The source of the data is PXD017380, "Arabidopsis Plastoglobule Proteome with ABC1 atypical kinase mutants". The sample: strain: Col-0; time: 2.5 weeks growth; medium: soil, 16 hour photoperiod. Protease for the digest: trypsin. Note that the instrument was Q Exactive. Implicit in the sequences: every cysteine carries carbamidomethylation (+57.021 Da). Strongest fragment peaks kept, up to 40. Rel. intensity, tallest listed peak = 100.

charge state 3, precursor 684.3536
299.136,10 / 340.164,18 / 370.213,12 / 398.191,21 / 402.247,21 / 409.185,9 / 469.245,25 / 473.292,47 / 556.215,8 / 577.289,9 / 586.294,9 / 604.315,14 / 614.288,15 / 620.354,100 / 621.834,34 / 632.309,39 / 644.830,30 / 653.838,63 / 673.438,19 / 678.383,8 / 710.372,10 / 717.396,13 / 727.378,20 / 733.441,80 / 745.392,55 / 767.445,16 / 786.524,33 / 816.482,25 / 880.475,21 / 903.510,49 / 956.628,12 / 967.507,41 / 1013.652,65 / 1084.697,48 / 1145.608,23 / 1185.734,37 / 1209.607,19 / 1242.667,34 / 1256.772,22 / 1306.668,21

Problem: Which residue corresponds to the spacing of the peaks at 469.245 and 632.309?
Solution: Delta = 163.064; match: tyrosine (Y) (residue mass 163.063).

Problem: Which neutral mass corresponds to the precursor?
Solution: Multiplying (m/z − 1.00728) by 3 gives a neutral mass of 2050.039 Da.

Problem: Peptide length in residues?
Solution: Length: 19 residues.

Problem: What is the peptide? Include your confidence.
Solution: SPNVAYLPGGQSM(+15.99)LFALNR [secure, 99%]

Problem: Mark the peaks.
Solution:
mz,ion
299.136,b(3)
340.164,internal PGGQ
402.247,y(3)
469.245,b(5)
473.292,y(4)
604.315,a(6)
614.288,b(6)-18
620.354,y(5)
621.834,y(12)-64^2+
632.309,b(6)
644.830,y(12)-18^2+
653.838,y(12)^2+
678.383,y(13)-64^2+
710.372,y(13)^2+
717.396,a(7)
727.378,b(7)-18
733.441,y(6)
745.392,b(7)
880.475,y(7)
903.510,y(8)-64
967.507,y(8)
1145.608,y(11)-64
1209.607,y(11)
1242.667,y(12)-64
1306.668,y(12)

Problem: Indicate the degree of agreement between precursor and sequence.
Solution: Theory gives m/z 684.3508; the error is then +4.1 ppm.